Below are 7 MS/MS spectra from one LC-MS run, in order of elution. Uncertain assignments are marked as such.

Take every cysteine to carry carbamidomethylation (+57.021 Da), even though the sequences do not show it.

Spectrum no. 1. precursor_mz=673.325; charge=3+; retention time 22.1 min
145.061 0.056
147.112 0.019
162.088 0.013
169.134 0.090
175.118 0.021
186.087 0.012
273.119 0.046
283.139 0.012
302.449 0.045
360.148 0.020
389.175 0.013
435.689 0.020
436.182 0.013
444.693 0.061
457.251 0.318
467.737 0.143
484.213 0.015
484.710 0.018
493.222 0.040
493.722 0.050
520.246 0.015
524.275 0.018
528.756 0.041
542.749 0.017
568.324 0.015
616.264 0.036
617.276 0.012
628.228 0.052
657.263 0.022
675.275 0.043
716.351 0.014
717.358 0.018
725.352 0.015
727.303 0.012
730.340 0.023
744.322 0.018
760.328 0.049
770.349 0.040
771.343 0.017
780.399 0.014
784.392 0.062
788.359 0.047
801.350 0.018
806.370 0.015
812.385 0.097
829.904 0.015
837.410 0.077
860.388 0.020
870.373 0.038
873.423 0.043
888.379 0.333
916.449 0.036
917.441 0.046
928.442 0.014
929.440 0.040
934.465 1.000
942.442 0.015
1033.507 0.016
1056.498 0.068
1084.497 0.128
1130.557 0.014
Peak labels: no ion series assigned
First choice: unidentified

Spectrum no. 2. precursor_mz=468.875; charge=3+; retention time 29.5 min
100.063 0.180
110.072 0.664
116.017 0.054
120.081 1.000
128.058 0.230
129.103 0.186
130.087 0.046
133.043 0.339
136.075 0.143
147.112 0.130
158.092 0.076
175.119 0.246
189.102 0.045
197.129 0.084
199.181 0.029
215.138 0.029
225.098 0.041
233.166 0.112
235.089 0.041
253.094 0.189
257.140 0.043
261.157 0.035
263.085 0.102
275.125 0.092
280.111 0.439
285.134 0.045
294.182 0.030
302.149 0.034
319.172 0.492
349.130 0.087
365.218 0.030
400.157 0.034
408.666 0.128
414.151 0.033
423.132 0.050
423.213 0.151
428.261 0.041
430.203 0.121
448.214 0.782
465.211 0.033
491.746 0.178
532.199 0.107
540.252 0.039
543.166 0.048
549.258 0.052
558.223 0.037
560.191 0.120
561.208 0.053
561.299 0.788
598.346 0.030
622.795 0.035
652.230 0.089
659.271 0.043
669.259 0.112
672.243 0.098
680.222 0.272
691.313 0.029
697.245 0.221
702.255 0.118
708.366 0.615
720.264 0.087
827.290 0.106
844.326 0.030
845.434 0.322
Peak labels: 175.119 y(1); 319.172 y(3); 448.214 y(4); 561.299 y(5); 708.366 y(6); 845.434 y(7); 423.213 y(7)++; 491.746 y(8)++; 549.258 y(9)++; 622.795 y(10)++; 423.132 b(3); 560.191 b(4); 697.245 b(5); 349.130 b(5)++; 844.326 b(6); 158.092 y(1)-NH3; 302.149 y(3)-NH3; 430.203 y(4)-H2O; 540.252 y(9)-H2O++; 133.043 a(1); 280.111 a(2); 532.199 a(4); 669.259 a(5); 225.098 int DH-CO; 233.166 int FL-CO; 253.094 int DH; 257.140 int HF-CO; 261.157 int FL; 275.125 int HH; 285.134 int HF; 110.072 imm. H; 120.081 imm. F
First choice: CFDHHFLEGSR (firm)
Modified residues: only the fixed ones | Matched intensity: 74% | Taxon: Homo sapiens

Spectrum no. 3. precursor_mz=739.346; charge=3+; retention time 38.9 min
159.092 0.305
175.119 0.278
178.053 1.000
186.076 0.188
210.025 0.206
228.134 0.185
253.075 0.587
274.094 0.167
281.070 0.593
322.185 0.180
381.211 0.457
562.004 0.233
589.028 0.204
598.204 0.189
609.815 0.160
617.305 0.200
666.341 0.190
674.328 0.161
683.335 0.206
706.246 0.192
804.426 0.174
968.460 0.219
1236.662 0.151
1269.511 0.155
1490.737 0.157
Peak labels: no ion series assigned
First choice: none found

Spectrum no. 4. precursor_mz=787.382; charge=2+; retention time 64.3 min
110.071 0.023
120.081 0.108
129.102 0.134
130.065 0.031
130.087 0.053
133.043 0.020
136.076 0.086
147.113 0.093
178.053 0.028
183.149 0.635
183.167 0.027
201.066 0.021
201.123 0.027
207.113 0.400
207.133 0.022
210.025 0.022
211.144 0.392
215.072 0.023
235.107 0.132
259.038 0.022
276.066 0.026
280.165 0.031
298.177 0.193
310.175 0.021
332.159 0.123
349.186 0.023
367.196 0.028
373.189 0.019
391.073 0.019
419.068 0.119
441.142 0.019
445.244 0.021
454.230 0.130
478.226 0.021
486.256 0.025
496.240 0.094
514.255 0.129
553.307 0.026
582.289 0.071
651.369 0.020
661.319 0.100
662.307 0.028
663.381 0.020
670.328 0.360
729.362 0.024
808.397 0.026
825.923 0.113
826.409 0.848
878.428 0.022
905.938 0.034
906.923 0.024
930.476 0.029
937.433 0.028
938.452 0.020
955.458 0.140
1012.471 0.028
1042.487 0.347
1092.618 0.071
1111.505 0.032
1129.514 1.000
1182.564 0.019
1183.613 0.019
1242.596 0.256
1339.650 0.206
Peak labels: 147.113 y(1); 1042.487 y(8); 1129.514 y(9); 1242.596 y(10); 1339.650 y(11); 670.328 y(11)++; 235.107 b(2); 332.159 b(3); 445.244 b(4); 129.102 y(1)-H2O; 130.087 y(1)-NH3; 1111.505 y(9)-H2O; 661.319 y(11)-H2O++; 207.113 a(2); 183.149 int PL-CO; 201.123 int LS; 211.144 int PL; 280.165 int PLS-H2O; 298.177 int PLS; 120.081 imm. F; 136.076 imm. Y
First choice: YAPLSFRNPM(ox)M(ox)SK (good)
Modified residues: oxidation on M10 and oxidation on M11 | Matched intensity: 65% | Taxon: Homo sapiens

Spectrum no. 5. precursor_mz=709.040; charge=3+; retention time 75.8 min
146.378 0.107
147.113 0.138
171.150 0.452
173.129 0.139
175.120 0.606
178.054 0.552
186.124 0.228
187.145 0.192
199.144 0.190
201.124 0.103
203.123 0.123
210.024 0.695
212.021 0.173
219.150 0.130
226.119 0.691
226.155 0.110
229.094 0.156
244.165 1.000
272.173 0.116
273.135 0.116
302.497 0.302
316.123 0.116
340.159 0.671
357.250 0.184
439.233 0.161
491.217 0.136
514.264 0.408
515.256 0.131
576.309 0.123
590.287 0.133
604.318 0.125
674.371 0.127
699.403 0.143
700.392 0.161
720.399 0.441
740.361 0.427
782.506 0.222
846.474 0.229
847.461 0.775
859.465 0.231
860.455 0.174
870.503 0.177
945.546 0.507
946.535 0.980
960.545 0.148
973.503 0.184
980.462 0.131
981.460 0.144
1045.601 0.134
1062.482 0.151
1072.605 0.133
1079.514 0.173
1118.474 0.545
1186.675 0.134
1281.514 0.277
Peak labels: no ion series assigned
First choice: no peptide assigned

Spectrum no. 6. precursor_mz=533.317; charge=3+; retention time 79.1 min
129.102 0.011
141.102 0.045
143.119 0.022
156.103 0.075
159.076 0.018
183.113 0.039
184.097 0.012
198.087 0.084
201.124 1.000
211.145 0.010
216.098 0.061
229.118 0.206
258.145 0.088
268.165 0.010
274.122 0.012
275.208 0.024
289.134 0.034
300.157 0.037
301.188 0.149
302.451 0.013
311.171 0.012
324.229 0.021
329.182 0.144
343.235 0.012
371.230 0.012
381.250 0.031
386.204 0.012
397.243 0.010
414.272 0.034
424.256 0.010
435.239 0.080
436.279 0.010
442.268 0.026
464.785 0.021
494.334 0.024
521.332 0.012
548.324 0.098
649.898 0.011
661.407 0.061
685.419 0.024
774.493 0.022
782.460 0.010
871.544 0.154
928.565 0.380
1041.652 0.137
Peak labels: 275.208 y(2); 435.239 y(3); 548.324 y(4); 661.407 y(5); 774.493 y(6); 871.544 y(7); 436.279 y(7)++; 928.565 y(8); 464.785 y(8)++; 1041.652 y(9); 521.332 y(9)++; 649.898 y(12)++; 685.419 y(13)++; 229.118 b(2); 300.157 b(3); 129.102 y(1)-H2O; 201.124 a(2); 159.076 int AS; 198.087 int ASG-H2O; 211.145 int PL; 216.098 int ASG; 258.145 int SGL; 268.165 int IGP; 274.122 int IC; 289.134 int CK; 324.229 int PLI; 329.182 int IASG; 371.230 int SGLI; 381.250 int LIGP
First choice: DIASGLIGPLIICKK (firm)
Modified residues: only the fixed ones | Matched intensity: 85% | Taxon: Homo sapiens

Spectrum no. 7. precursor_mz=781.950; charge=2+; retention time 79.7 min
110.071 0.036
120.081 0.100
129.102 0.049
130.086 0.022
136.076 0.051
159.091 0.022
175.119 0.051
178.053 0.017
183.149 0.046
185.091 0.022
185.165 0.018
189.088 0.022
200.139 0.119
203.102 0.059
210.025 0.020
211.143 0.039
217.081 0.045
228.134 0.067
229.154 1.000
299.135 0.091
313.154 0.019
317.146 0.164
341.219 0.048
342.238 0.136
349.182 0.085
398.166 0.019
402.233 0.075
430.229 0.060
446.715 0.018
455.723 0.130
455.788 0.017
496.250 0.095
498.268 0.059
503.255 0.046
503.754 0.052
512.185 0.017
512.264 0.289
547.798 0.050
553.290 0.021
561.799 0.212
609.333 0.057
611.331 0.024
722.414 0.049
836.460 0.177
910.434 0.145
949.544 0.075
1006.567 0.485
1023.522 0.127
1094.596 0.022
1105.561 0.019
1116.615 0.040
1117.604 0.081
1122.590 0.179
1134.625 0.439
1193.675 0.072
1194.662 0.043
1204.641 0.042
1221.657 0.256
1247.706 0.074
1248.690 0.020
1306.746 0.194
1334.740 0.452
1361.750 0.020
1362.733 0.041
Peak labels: no ion series assigned
First choice: not identified
Part of the spectrum fits: TTNIQGINLLFSSR (2+), giving 175.119 y(1); 203.102 b(2); 317.146 b(3); 349.182 y(3); 430.229 b(4); 496.250 y(4); 609.333 y(5); 722.414 y(6); 836.460 y(7); 949.544 y(8); 1006.567 y(9); 1134.625 y(10); 1247.706 y(11); 1361.750 y(12)

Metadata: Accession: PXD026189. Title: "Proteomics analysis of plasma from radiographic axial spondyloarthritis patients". Organism(s): Homo sapiens. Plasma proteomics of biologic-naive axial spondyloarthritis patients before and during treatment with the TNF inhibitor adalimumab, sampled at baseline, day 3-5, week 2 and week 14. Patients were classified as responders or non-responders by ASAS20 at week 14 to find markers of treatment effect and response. Digestion protease: trypsin. Mass spectrometer: Q Exactive HF.